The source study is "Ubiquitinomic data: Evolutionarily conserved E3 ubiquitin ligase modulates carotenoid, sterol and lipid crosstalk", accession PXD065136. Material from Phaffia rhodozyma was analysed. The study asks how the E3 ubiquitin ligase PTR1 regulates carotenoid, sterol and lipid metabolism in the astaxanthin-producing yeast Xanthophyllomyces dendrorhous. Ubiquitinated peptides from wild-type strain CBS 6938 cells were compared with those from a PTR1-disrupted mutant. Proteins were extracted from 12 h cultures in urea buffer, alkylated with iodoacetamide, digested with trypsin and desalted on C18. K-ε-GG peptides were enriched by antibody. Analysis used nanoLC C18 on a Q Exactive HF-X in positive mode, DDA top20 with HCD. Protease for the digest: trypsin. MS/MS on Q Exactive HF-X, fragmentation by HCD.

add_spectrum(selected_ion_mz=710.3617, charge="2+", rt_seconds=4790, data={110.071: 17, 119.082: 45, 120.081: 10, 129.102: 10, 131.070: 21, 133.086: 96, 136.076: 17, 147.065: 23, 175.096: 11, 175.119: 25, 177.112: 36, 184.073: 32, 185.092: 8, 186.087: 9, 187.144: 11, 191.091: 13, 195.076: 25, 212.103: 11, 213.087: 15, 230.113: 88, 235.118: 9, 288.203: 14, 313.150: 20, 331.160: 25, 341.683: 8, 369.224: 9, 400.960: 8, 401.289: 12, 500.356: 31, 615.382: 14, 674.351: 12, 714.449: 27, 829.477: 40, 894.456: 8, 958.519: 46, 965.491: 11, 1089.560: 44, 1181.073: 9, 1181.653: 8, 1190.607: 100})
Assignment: TQTMEDVDVILR
How sure: 99%
Monoisotopic mass: 1418.7075 Da | Precursor mass error: +0.9 ppm | Intensity explained: 52% | Bonds covered: 10 of 11 | Measured neutral mass: 1418.709 Da | Residues the ladder does not order: T1-Q2
Annotation: 175.119 [y1], 212.103 [b2-H2O], 213.087 [b2-NH3], 230.113 [b2], 288.203 [y2], 313.150 [b3-H2O], 331.160 [b3], 401.289 [y3], 500.356 [y4], 615.382 [y5], 714.449 [y6], 829.477 [y7], 958.519 [y8], 1089.560 [y9], 1190.607 [y10]